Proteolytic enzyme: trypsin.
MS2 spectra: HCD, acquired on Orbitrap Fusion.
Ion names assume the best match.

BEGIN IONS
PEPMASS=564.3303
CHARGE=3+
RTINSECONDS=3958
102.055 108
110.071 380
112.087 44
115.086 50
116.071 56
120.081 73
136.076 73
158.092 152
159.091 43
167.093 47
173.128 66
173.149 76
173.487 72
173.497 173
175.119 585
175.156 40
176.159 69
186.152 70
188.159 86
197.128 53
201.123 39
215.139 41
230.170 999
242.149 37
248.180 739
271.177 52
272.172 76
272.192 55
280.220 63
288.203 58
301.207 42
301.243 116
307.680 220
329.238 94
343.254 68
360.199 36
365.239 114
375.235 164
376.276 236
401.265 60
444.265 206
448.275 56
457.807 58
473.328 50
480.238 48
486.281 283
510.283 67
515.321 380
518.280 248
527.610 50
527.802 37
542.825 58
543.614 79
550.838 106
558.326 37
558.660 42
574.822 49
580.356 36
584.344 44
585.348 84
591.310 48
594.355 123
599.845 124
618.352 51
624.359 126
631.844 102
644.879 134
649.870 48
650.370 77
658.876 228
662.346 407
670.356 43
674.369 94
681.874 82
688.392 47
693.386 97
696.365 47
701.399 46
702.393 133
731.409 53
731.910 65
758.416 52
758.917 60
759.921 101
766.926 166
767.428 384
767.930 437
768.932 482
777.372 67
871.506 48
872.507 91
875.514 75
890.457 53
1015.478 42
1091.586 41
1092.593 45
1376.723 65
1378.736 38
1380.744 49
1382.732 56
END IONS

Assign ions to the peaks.
whole tag at 230.170; y1 at 175.119; y6 at 662.346; b5²⁺ at 515.321; b8²⁺ at 658.876; b2 at 444.265; y3 at 375.235; y1-NH3 at 158.092; b9²⁺ at 702.393; y9²⁺ at 624.359; b7²⁺ at 594.355; a1 at 301.243; immonium E at 102.055; b6²⁺ at 550.838; b9-H2O²⁺ at 693.386; b1 at 329.238; b7-H2O²⁺ at 585.348; y10²⁺ at 681.874; b8-NH3²⁺ at 650.370; y7 at 777.372; b3²⁺ at 401.265; b4²⁺ at 457.807; y2 at 288.203; y8 at 890.457; y2-NH3 at 271.177; y5 at 591.310; b8-H2O²⁺ at 649.870; int(DK[+229.1629]LD) at 701.399; immonium R-NH3 at 112.087; precursor-H2O³⁺ 13C at 558.660; precursor-H2O³⁺ at 558.326

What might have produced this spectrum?
1) [+229.1629]-VDK[+229.1629]LDASESLR (99%)

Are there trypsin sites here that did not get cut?
Yes: after K3 (1 in all).

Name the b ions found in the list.
b1, b2, b3, b4, b5, b6, b7, b8 and b9.

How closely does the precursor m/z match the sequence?
The m/z calculates to 564.3295, so the error is +1.4 ppm.

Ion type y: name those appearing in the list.
y1, y2, y3, y5, y6, y7, y8, y9 and y10.